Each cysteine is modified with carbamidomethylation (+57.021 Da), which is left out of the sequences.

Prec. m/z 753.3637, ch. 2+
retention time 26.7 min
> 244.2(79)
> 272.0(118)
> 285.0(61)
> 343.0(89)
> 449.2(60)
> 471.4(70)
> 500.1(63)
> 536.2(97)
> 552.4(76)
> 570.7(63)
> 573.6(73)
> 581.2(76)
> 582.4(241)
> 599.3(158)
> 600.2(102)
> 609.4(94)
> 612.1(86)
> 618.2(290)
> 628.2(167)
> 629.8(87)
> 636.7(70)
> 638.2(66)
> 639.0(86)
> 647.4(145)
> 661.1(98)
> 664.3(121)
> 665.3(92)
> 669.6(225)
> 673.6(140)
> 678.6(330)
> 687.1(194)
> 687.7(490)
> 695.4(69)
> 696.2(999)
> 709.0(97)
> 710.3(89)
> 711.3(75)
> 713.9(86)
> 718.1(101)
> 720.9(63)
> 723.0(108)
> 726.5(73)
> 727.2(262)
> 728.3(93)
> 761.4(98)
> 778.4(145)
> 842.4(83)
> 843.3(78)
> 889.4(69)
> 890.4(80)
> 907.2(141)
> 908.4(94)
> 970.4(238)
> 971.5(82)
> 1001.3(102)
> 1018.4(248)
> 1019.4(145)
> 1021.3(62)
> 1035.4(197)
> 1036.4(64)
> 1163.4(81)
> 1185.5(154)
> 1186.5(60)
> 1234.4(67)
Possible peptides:
  DGVAKQENKSGASTN (99%)
Mods: none
Formula: C59H100N20O26
Mass error: +0.7 ppm
Share of listed intensity explained: 55%
Backbone bonds with an ion: 12 of 14
From protein: Ran-specific GTPase-activating protein 1 (sbp1, Q09717)
Protein's organism: Schizosaccharomyces pombe
Annotation:
> 244.2(79) a3
> 272.0(118) b3
> 285.0(61) ?
> 343.0(89) b4
> 449.2(60) y5
> 471.4(70) b5
> 500.1(63) ?
> 536.2(97) y6
> 552.4(76) ?
> 570.7(63) ?
> 573.6(73) ?
> 581.2(76) b6-18
> 582.4(241) y11^2 or b6-17
> 599.3(158) b6
> 600.2(102) ?
> 609.4(94) ?
> 612.1(86) ?
> 618.2(290) ?
> 628.2(167) ?
> 629.8(87) ?
> 636.7(70) b13^2
> 638.2(66) ?
> 639.0(86) ?
> 647.4(145) ?
> 661.1(98) ?
> 664.3(121) y7
> 665.3(92) ?
> 669.6(225) ?
> 673.6(140) ?
> 678.6(330) ?
> 687.1(194) ?
> 687.7(490) b14^2
> 695.4(69) ?
> 696.2(999) y14^2
> 709.0(97) ?
> 710.3(89) b7-18
> 711.3(75) ?
> 713.9(86) ?
> 718.1(101) ?
> 720.9(63) ?
> 723.0(108) ?
> 726.5(73) ?
> 727.2(262) ?
> 728.3(93) ?
> 761.4(98) ?
> 778.4(145) y8
> 842.4(83) b8
> 843.3(78) ?
> 889.4(69) y9-18
> 890.4(80) y9-17
> 907.2(141) y9
> 908.4(94) y9 13C
> 970.4(238) b9
> 971.5(82) b9 13C
> 1001.3(102) ?
> 1018.4(248) y10-17
> 1019.4(145) y10-17 13C
> 1021.3(62) ?
> 1035.4(197) y10
> 1036.4(64) y10 13C
> 1163.4(81) y11
> 1185.5(154) b12
> 1186.5(60) b12 13C
> 1234.4(67) y12

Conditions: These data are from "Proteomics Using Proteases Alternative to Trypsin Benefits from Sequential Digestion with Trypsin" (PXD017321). The sample analysed here came from Schizosaccharomyces pombe OY26. Experimental condition: strain: oy26; material: whole cell lysate; extract: in-gel digest with AspN. The proteins had been digested by Asp-N. Spectra from LTQ Orbitrap Elite, fragmentation method CID. Fragment m/z values are accurate only to about 0.5.